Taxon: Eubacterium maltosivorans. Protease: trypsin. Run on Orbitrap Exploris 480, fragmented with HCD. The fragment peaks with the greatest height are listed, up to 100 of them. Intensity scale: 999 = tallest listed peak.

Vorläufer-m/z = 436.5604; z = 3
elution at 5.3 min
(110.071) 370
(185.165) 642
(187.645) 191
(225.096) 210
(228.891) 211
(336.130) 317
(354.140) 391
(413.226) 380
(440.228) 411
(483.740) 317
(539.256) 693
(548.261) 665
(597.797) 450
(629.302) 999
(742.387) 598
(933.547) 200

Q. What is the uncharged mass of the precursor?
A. Neutral mass = 3 × (m/z − 1.00728) = 1306.659 Da.

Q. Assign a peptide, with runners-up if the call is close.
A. IVESHITDHTR [0.99]

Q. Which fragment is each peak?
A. 110.071 imm(H), 185.165 a2, 225.096 internal SH, 336.130 internal ESH-H2O, 354.140 internal ESH, 413.226 y3, 440.228 y7^2+, 483.740 y8^2+, 539.256 y9-H2O^2+, 548.261 y9^2+, 597.797 y10^2+, 629.302 y5, 742.387 y6